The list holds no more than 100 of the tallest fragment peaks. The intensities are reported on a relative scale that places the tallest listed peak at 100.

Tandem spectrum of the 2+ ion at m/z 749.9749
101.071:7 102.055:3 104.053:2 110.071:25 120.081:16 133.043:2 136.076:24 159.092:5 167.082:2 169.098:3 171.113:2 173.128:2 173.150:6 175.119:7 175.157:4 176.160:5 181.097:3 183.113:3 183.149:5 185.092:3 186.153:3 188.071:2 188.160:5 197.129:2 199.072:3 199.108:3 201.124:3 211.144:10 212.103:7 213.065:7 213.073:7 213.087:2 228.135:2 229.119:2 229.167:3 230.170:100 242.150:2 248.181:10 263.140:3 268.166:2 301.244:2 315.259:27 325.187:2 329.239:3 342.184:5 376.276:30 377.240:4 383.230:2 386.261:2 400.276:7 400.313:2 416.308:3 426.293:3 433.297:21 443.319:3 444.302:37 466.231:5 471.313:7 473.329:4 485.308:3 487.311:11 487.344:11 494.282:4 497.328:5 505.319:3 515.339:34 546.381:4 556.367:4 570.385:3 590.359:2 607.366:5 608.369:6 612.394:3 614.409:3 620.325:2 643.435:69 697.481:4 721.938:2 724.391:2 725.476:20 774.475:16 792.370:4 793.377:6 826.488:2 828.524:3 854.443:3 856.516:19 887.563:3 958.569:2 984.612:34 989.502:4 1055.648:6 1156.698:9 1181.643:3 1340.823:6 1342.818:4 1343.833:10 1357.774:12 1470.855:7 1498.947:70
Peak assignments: 376.276 [y1]; 433.297 [y2]; 546.381 [y3]; 643.435 [y4]; 774.475 [y5]; 887.563 [y6]; 984.612 [y7]; 1055.648 [y8]; 1156.698 [y9]; 444.302 [b2]; 515.339 [b3]; 612.394 [b4]; 725.476 [b5]; 856.516 [b6]; 426.293 [b2-18]; 497.328 [b3-18]; 315.259 [a1]; 416.308 [a2]; 487.344 [a3]; 697.481 [a5]; 828.524 [a6]; 1498.947 [precursor]; 268.166 [internal-PLG]; 342.184 [internal-PLM]; 383.230 [internal-TAPL]; 104.053 [imm(M)]; 230.170 [tag ion]
Candidate: (tmt)-ITAPLMPLGK(tmt) (0.99)
PTMs: a TMT 6/10/11-plex tag on the N-terminus and a TMT 6/10/11-plex tag on K10 | Elemental formula: C64[13C]8H125N13[15N]2O16S | Precursor mass error: -0.4 ppm | Explained intensity: 60% | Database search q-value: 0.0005 | Protein: Laminin subunit gamma-2 (LAMC2, Q13753) | Location: 296-305 | Protein's organism: Homo sapiens | Precursor neutral mass: 1497.935 Da | Order taken from the database: none

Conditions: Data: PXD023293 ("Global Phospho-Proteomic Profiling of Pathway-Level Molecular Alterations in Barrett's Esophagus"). The sample was obtained from Homo sapiens. Conditions of this sample: material: esophageal biopsy; multiplexed: Barrett's esophagus, paired adjacent normal and non-Barrett's control biopsies. Digestion of the proteins employed trypsin. These spectra were measured on Q Exactive HF-X. Fragment m/z values are singly charged equivalents where a charge could be assigned, and as recorded otherwise.